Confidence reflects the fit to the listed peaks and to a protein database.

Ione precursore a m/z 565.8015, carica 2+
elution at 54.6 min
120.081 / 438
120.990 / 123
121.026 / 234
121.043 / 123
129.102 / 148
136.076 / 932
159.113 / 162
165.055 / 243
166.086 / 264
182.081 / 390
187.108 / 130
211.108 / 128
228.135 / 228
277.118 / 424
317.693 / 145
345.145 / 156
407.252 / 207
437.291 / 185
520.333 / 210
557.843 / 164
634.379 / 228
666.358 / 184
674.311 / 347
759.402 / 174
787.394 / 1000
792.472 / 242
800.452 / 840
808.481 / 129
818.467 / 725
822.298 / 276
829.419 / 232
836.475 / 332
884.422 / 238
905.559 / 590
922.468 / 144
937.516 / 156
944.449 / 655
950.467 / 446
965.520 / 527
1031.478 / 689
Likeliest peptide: RHILNTTEF
ID confidence: 0.99
Elemental formula: C50H79N15O15; Monoisotopic mass: 1129.5880 Da; Mass error: +0.4 ppm; Matched intensity: 29%; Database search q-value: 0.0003; Protein: WD repeat-containing protein WRAP73 (WRAP73, Q9P2S5); Location: 104-112; Organism: Homo sapiens; Neutral mass: 1129.588 Da; Residues whose order the peaks leave open: R1-I3
Fragment matches:
| m/z | ion |
|---|---|
| 166.086 | y1+ |
| 407.252 | b3+ |
| 520.333 | b4+ |
| 634.379 | b5+ |
| 317.693 | b5++ |
| 836.475 | b7+ |
| 965.520 | b8+ |
| 277.118 | y2-H2O+ |
| 818.467 | b7-H2O+ |
| 808.481 | a7+ |
| 937.516 | a8+ |
| 120.081 | immonium F |
Looks chimeric with: VSDYLRQSY, 2+, precursor 565.78. Ions: y1+ 182.081, b2+ 187.108, y5+ 666.358, y6+ 829.419, y7+ 944.449, y8+ 1031.478

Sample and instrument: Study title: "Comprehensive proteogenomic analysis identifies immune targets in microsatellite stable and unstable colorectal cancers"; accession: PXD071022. Derived from Homo sapiens. Sample details: material: primary tumor tissue (colon); clinical group: colorectal adenocarcinoma; extract: HLA class I peptides (W6/32 immunoprecipitation). Prep note: protease digestion skipped. Spectra were acquired on Orbitrap Ascend.